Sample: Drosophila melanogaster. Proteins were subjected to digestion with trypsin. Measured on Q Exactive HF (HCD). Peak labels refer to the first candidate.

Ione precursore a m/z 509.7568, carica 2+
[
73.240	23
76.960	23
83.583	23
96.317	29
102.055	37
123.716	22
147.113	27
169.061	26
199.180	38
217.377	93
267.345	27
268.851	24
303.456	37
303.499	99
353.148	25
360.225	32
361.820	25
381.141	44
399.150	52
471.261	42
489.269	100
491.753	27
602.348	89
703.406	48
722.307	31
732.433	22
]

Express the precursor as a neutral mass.
1017.499 Da, obtained as 2 × (m/z − 1.00728).

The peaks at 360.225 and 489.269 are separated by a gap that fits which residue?
Spacing 129.044 -> glutamate (E), residue mass 129.043.

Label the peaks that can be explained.
  147.11 y1 +K
  360.23 y3 +NV
  489.27 y4 +E
  602.35 y5 +L
  703.41 y6 +T
  471.26 y4-H2O
  169.06 b2-H2O
  399.15 b4-H2O
  102.06 a1

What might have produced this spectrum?
- EGETLENVK 99%

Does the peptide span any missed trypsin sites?
No missed sites.